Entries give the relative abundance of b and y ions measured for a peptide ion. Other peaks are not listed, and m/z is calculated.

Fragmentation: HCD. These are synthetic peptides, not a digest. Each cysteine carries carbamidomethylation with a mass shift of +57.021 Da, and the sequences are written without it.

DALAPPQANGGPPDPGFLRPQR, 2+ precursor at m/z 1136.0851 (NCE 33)
m/z 175.119 intensiteit 111 [y1]
m/z 187.071 intensiteit 35 [b2]
m/z 300.155 intensiteit 176 [b3]
m/z 371.193 intensiteit 39 [b4]
m/z 400.230 intensiteit 69 [y3]
m/z 970.558 intensiteit 1000 [y8]
m/z 992.480 intensiteit 33 [b11]
m/z 1301.612 intensiteit 62 [b14]

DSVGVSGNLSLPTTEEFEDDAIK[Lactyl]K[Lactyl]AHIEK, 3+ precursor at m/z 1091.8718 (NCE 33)
m/z 147.113 intensiteit 170 [y1]
m/z 203.066 intensiteit 251 [b2]
m/z 276.155 intensiteit 153 [y2]
m/z 302.135 intensiteit 182 [b3]
m/z 359.156 intensiteit 728 [b4]
m/z 458.225 intensiteit 144 [b5]
m/z 526.298 intensiteit 382 [y4]
m/z 597.336 intensiteit 367 [y5]
m/z 797.452 intensiteit 294 [y6]
m/z 997.568 intensiteit 432 [y7]
m/z 1023.997 intensiteit 164 [y16++]
m/z 1123.047 intensiteit 1000 [y18++]
m/z 1179.589 intensiteit 118 [y19++]
m/z 1181.689 intensiteit 161 [y9]
m/z 1296.716 intensiteit 198 [y10]
m/z 1540.785 intensiteit 216 [y12]

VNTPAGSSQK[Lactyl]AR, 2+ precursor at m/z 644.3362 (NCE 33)
m/z 175.119 intensiteit 92 [y1]
m/z 214.119 intensiteit 439 [b2]
m/z 246.156 intensiteit 35 [y2]
m/z 315.166 intensiteit 144 [b3]
m/z 446.272 intensiteit 52 [y3]
m/z 483.256 intensiteit 20 [b5]
m/z 487.257 intensiteit 568 [y9++]
m/z 537.781 intensiteit 103 [y10++]
m/z 574.331 intensiteit 42 [y4]
m/z 661.363 intensiteit 118 [y5]
m/z 748.395 intensiteit 110 [y6]
m/z 805.416 intensiteit 505 [y7]
m/z 876.453 intensiteit 322 [y8]
m/z 973.506 intensiteit 1000 [y9]
m/z 1074.554 intensiteit 148 [y10]

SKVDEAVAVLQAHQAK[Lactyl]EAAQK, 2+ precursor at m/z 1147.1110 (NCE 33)
m/z 216.134 intensiteit 174 [b2]
m/z 275.171 intensiteit 125 [y2]
m/z 315.203 intensiteit 135 [b3]
m/z 346.208 intensiteit 180 [y3]
m/z 417.246 intensiteit 272 [y4]
m/z 430.230 intensiteit 259 [b4]
m/z 546.288 intensiteit 229 [y5]
m/z 559.272 intensiteit 138 [b5]
m/z 630.309 intensiteit 516 [b6]
m/z 729.378 intensiteit 482 [b7]
m/z 746.404 intensiteit 259 [y6]
m/z 800.415 intensiteit 530 [b8]
m/z 817.441 intensiteit 320 [y7]
m/z 899.483 intensiteit 376 [b9]
m/z 938.992 intensiteit 150 [b17++]
m/z 945.500 intensiteit 228 [y8]
m/z 974.510 intensiteit 142 [b18++]
m/z 1010.029 intensiteit 195 [b19++]
m/z 1012.567 intensiteit 206 [b10]
m/z 1074.058 intensiteit 130 [b20++]
m/z 1082.559 intensiteit 646 [y9]
m/z 1103.595 intensiteit 112 [y20++]
m/z 1153.596 intensiteit 624 [y10]
m/z 1211.663 intensiteit 128 [b12]
m/z 1281.655 intensiteit 607 [y11]
m/z 1348.722 intensiteit 170 [b13]
m/z 1394.739 intensiteit 839 [y12]
m/z 1476.781 intensiteit 271 [b14]
m/z 1493.807 intensiteit 633 [y13]
m/z 1547.818 intensiteit 259 [b15]
m/z 1564.844 intensiteit 1000 [y14]
m/z 1663.913 intensiteit 309 [y15]
m/z 1734.950 intensiteit 174 [y16]

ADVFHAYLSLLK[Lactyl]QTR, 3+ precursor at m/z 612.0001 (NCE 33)
m/z 175.119 intensiteit 113 [y1]
m/z 187.071 intensiteit 40 [b2]
m/z 276.167 intensiteit 143 [y2]
m/z 286.140 intensiteit 39 [b3]
m/z 302.674 intensiteit 58 [y4++]
m/z 359.216 intensiteit 104 [y5++]
m/z 402.687 intensiteit 9 [b7++]
m/z 404.225 intensiteit 390 [y3]
m/z 415.758 intensiteit 24 [y6++]
m/z 433.208 intensiteit 8 [b4]
m/z 459.229 intensiteit 11 [b8++]
m/z 502.745 intensiteit 15 [b9++]
m/z 570.267 intensiteit 149 [b5]
m/z 604.341 intensiteit 1000 [y4]
m/z 641.304 intensiteit 320 [b6]
m/z 701.396 intensiteit 27 [y11++]
m/z 717.425 intensiteit 800 [y5]
m/z 804.367 intensiteit 293 [b7]
m/z 830.509 intensiteit 203 [y6]
m/z 881.978 intensiteit 9 [y14++]
m/z 917.452 intensiteit 193 [b8]
m/z 917.541 intensiteit 206 [y7]
m/z 1004.484 intensiteit 162 [b9]
m/z 1030.625 intensiteit 39 [y8]
m/z 1117.568 intensiteit 47 [b10]
m/z 1193.689 intensiteit 23 [y9]
m/z 1230.652 intensiteit 51 [b11]
m/z 1264.726 intensiteit 44 [y10]

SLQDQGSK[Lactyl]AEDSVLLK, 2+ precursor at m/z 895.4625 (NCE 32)
m/z 147.113 intensiteit 847 [y1]
m/z 201.123 intensiteit 783 [b2]
m/z 260.197 intensiteit 646 [y2]
m/z 329.182 intensiteit 324 [b3]
m/z 373.281 intensiteit 580 [y3]
m/z 444.209 intensiteit 319 [b4]
m/z 472.349 intensiteit 183 [y4]
m/z 537.806 intensiteit 92 [y9++]
m/z 559.381 intensiteit 161 [y5]
m/z 572.267 intensiteit 26 [b5]
m/z 629.289 intensiteit 164 [b6]
m/z 674.408 intensiteit 574 [y6]
m/z 709.326 intensiteit 107 [b13++]
m/z 716.321 intensiteit 71 [b7]
m/z 731.375 intensiteit 131 [y13++]
m/z 795.404 intensiteit 99 [y14++]
m/z 803.451 intensiteit 357 [y7]
m/z 874.488 intensiteit 803 [y8]
m/z 916.437 intensiteit 38 [b8]
m/z 1074.604 intensiteit 397 [y9]
m/z 1161.636 intensiteit 770 [y10]
m/z 1218.658 intensiteit 1000 [y11]
m/z 1346.716 intensiteit 255 [y12]
m/z 1461.743 intensiteit 624 [y13]
m/z 1589.802 intensiteit 42 [y14]

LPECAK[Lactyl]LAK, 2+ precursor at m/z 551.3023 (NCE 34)
m/z 147.113 intensiteit 1000 [y1]
m/z 211.144 intensiteit 333 [b2]
m/z 218.150 intensiteit 374 [y2]
m/z 331.234 intensiteit 334 [y3]
m/z 340.187 intensiteit 81 [b3]
m/z 494.760 intensiteit 196 [y8++]
m/z 531.350 intensiteit 304 [y4]
m/z 602.387 intensiteit 411 [y5]

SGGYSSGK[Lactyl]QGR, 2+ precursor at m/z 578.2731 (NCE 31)
m/z 145.061 intensiteit 163 [b2]
m/z 175.119 intensiteit 88 [y1]
m/z 202.082 intensiteit 203 [b3]
m/z 232.140 intensiteit 113 [y2]
m/z 352.688 intensiteit 24 [y6++]
m/z 360.199 intensiteit 213 [y3]
m/z 365.146 intensiteit 78 [b4]
m/z 396.204 intensiteit 115 [y7++]
m/z 452.178 intensiteit 46 [b5]
m/z 539.210 intensiteit 18 [b6]
m/z 560.315 intensiteit 79 [y4]
m/z 617.337 intensiteit 312 [y5]
m/z 704.369 intensiteit 507 [y6]
m/z 791.401 intensiteit 1000 [y7]
m/z 954.464 intensiteit 55 [y8]
m/z 1011.485 intensiteit 49 [y9]
m/z 1068.507 intensiteit 30 [y10]

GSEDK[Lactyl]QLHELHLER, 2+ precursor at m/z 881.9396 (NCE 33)
m/z 145.061 intensiteit 25 [b2]
m/z 175.119 intensiteit 344 [y1]
m/z 274.103 intensiteit 22 [b3]
m/z 304.162 intensiteit 156 [y2]
m/z 389.130 intensiteit 80 [b4]
m/z 417.246 intensiteit 224 [y3]
m/z 467.249 intensiteit 63 [y7++]
m/z 523.791 intensiteit 26 [y8++]
m/z 554.305 intensiteit 386 [y4]
m/z 587.820 intensiteit 35 [y9++]
m/z 589.246 intensiteit 135 [b5]
m/z 667.389 intensiteit 351 [y5]
m/z 673.820 intensiteit 26 [b11++]
m/z 687.878 intensiteit 229 [y10++]
m/z 717.305 intensiteit 87 [b6]
m/z 745.392 intensiteit 122 [y11++]
m/z 794.884 intensiteit 21 [b13++]
m/z 796.431 intensiteit 500 [y6]
m/z 809.913 intensiteit 48 [y12++]
m/z 830.389 intensiteit 83 [b7]
m/z 853.429 intensiteit 39 [y13++]
m/z 933.490 intensiteit 1000 [y7]
m/z 967.448 intensiteit 139 [b8]
m/z 1046.574 intensiteit 634 [y8]
m/z 1096.491 intensiteit 172 [b9]
m/z 1174.633 intensiteit 328 [y9]
m/z 1209.575 intensiteit 120 [b10]
m/z 1346.634 intensiteit 59 [b11]
m/z 1374.749 intensiteit 43 [y10]
m/z 1459.718 intensiteit 34 [b12]
m/z 1489.776 intensiteit 42 [y11]
m/z 1588.760 intensiteit 51 [b13]

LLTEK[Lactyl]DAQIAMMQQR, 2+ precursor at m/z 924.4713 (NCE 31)
m/z 175.119 intensiteit 309 [y1]
m/z 227.175 intensiteit 295 [b2]
m/z 303.178 intensiteit 171 [y2]
m/z 328.223 intensiteit 212 [b3]
m/z 431.236 intensiteit 507 [y3]
m/z 457.266 intensiteit 102 [b4]
m/z 486.256 intensiteit 36 [b8++]
m/z 503.252 intensiteit 5 [y8++]
m/z 562.277 intensiteit 463 [y4]
m/z 643.837 intensiteit 10 [b11++]
m/z 657.382 intensiteit 19 [b5]
m/z 693.317 intensiteit 518 [y5]
m/z 764.354 intensiteit 1000 [y6]
m/z 772.409 intensiteit 84 [b6]
m/z 843.446 intensiteit 34 [b7]
m/z 877.438 intensiteit 640 [y7]
m/z 971.504 intensiteit 47 [b8]
m/z 1005.497 intensiteit 362 [y8]
m/z 1076.534 intensiteit 570 [y9]
m/z 1084.589 intensiteit 99 [b9]
m/z 1155.626 intensiteit 4 [b10]
m/z 1191.561 intensiteit 686 [y10]
m/z 1286.666 intensiteit 5 [b11]
m/z 1391.677 intensiteit 274 [y11]
m/z 1520.720 intensiteit 147 [y12]
m/z 1545.765 intensiteit 8 [b13]
m/z 1621.767 intensiteit 144 [y13]

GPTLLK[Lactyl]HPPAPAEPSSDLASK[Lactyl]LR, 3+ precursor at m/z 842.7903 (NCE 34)
m/z 155.081 intensiteit 123 [b2]
m/z 175.119 intensiteit 274 [y1]
m/z 256.129 intensiteit 172 [b3]
m/z 288.203 intensiteit 60 [y2]
m/z 369.213 intensiteit 45 [b4]
m/z 482.297 intensiteit 39 [b5]
m/z 488.319 intensiteit 56 [y3]
m/z 542.811 intensiteit 26 [b10++]
m/z 573.312 intensiteit 216 [y10++]
m/z 575.351 intensiteit 214 [y4]
m/z 646.388 intensiteit 342 [y5]
m/z 682.413 intensiteit 38 [b6]
m/z 721.878 intensiteit 55 [y13++]
m/z 759.472 intensiteit 259 [y6]
m/z 819.472 intensiteit 313 [b7]
m/z 854.449 intensiteit 199 [y16++]
m/z 874.499 intensiteit 167 [y7]
m/z 916.525 intensiteit 49 [b8]
m/z 922.979 intensiteit 26 [y17++]
m/z 961.531 intensiteit 287 [y8]
m/z 1023.037 intensiteit 46 [y18++]
m/z 1048.563 intensiteit 318 [y9]
m/z 1084.615 intensiteit 265 [b10]
m/z 1145.616 intensiteit 1000 [y10]
m/z 1252.705 intensiteit 71 [b12]
m/z 1274.659 intensiteit 81 [y11]
m/z 1345.696 intensiteit 78 [y12]
m/z 1381.747 intensiteit 255 [b13]
m/z 1442.749 intensiteit 131 [y13]
m/z 1610.838 intensiteit 34 [y15]
m/z 1707.891 intensiteit 57 [y16]

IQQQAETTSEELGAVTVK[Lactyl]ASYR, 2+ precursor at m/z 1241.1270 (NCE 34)
m/z 175.119 intensiteit 327 [y1]
m/z 242.150 intensiteit 544 [b2]
m/z 425.214 intensiteit 377 [y3]
m/z 496.251 intensiteit 452 [y4]
m/z 696.367 intensiteit 1000 [y5]
m/z 896.484 intensiteit 970 [y7]
m/z 1066.589 intensiteit 323 [y9]
m/z 1123.611 intensiteit 933 [y10]
m/z 1236.695 intensiteit 683 [y11]
m/z 1365.737 intensiteit 470 [y12]
m/z 1494.780 intensiteit 438 [y13]
m/z 1581.812 intensiteit 675 [y14]
m/z 1682.859 intensiteit 621 [y15]
m/z 1783.907 intensiteit 472 [y16]

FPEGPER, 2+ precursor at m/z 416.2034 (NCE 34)
m/z 175.119 intensiteit 312 [y1]
m/z 229.622 intensiteit 4 [y4++]
m/z 245.128 intensiteit 61 [b2]
m/z 304.162 intensiteit 16 [y2]
m/z 342.669 intensiteit 549 [y6++]
m/z 374.171 intensiteit 10 [b3]
m/z 401.214 intensiteit 150 [y3]
m/z 431.193 intensiteit 5 [b4]
m/z 458.236 intensiteit 1000 [y4]
m/z 528.245 intensiteit 10 [b5]
m/z 587.278 intensiteit 929 [y5]
m/z 684.331 intensiteit 373 [y6]